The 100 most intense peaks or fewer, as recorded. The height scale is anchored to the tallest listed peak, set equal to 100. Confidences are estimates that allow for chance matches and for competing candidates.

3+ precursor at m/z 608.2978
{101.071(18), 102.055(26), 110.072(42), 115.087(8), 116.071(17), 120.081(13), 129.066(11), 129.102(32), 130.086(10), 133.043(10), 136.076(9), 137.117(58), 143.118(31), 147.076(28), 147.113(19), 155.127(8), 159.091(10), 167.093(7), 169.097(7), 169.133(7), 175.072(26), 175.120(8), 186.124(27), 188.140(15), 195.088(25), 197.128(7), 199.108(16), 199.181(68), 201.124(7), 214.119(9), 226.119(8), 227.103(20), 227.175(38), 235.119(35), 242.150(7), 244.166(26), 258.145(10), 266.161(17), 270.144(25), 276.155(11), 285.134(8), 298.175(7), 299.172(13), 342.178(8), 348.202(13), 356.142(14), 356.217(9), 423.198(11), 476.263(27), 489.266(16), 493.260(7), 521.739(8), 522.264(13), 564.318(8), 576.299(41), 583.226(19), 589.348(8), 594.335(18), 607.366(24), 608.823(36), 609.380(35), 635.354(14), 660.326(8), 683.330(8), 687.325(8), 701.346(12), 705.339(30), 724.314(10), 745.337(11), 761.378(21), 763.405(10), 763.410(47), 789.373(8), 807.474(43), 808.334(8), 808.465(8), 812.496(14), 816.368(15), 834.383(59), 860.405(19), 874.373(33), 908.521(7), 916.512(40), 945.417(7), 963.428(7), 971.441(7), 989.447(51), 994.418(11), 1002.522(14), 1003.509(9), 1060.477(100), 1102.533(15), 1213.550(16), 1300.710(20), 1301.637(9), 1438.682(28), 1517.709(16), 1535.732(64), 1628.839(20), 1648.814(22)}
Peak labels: 101.07 = imm(Q); 102.06 = imm(E); 110.07 = imm(H); 129.10 = y1-H2O; 130.09 = y1-NH3; 147.08 = a2; 147.11 = y1; 175.07 = b2; 214.12 = int GGV; 258.15 = y2-H2O; 270.14 = b3-H2O; 276.16 = y2; 298.18 = int SLP; 348.20 = int LPH; 476.26 = int PHIQ; 489.27 = y5; 521.74 = y10-H2O²⁺; 522.26 = b5; 576.30 = y6; 635.35 = b6; 687.33 = y7-H2O; 705.34 = y7; 763.41 = b7; 816.37 = y8-H2O; 834.38 = y8; 945.42 = y9-H2O; 963.43 = y9; 1060.48 = y10; 1438.68 = y13; 1535.73 = y14; 1648.81 = y15
Leading candidate: SSLPHIQPEEESGGVEK
How sure: very strong
Modifications: none; Elemental formula: C77H123N21O30; Error: -1.6 ppm; Share of listed intensity explained: 40%; Cleavages seen: 13 of 16; Protein's organism: Gallus gallus

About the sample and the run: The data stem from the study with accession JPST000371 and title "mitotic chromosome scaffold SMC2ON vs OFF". Taxon: Gallus gallus. Digested with trypsin. Acquisition instrument: LTQ Orbitrap Velos.